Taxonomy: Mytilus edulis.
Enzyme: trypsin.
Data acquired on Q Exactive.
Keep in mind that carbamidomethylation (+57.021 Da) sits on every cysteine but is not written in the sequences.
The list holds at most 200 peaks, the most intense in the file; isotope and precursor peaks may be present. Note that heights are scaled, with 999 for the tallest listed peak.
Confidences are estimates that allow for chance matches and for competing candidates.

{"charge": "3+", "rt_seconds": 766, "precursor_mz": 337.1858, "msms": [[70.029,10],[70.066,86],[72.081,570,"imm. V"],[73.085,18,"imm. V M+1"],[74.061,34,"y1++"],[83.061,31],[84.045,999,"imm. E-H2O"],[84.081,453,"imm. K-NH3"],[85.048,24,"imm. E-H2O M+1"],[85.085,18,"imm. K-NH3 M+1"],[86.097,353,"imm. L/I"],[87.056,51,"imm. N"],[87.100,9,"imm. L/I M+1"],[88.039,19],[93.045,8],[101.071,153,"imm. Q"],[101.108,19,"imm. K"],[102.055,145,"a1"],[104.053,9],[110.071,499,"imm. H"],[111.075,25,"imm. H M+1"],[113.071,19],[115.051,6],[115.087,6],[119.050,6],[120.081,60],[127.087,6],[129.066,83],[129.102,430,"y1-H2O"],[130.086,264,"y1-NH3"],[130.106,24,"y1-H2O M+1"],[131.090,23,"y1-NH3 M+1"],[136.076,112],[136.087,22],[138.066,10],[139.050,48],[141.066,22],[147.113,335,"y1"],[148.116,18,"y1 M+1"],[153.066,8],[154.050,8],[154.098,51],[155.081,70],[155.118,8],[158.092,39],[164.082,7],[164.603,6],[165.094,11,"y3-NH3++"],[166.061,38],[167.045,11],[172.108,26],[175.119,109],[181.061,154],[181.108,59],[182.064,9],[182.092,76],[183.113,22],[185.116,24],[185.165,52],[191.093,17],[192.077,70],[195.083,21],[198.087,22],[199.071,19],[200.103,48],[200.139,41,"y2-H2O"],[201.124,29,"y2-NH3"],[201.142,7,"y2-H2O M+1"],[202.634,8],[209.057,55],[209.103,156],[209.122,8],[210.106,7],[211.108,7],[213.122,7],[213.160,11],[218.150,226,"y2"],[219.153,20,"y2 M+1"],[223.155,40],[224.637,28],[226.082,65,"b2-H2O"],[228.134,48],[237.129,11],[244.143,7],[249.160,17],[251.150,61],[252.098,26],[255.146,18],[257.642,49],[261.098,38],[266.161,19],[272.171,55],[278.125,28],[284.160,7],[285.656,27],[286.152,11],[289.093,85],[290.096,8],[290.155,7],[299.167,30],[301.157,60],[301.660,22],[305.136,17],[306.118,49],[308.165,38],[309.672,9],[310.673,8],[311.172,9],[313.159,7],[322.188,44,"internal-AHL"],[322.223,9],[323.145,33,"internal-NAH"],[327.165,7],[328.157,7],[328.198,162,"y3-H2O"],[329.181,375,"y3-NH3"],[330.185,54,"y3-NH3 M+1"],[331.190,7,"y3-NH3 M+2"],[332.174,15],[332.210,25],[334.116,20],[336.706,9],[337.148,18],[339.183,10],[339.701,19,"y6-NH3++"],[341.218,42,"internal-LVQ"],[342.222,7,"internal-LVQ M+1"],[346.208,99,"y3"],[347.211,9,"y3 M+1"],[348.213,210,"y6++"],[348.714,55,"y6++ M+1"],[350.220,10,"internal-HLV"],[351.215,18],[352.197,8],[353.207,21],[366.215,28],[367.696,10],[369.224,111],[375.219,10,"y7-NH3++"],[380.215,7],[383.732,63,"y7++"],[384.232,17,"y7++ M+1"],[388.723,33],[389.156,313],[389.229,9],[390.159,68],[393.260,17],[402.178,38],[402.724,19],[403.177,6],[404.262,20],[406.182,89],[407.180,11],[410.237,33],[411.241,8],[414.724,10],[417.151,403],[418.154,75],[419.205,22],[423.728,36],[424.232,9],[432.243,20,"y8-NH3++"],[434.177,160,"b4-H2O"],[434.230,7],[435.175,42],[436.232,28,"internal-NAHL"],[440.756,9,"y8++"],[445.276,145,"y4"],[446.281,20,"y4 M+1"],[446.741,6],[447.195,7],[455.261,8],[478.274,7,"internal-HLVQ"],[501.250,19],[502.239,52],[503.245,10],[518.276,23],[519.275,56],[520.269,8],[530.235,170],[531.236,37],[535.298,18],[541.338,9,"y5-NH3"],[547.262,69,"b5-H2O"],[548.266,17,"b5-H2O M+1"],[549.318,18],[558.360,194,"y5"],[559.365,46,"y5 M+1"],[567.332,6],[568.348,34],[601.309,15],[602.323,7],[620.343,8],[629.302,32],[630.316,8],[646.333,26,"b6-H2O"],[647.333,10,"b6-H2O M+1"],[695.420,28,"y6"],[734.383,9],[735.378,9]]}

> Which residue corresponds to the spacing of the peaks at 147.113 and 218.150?
That is a gap of 71.037, so it matches alanine (A) (residue mass 71.037).

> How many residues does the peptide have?
9 amino acid residues.

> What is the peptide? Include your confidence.
ENAHLVQAK [99%]

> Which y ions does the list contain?
y1, y2, y3, y4, y5, y6, y7 and y8.

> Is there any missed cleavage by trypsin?
No.

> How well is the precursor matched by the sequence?
The computed m/z is 337.1857; the error is therefore +0.3 ppm.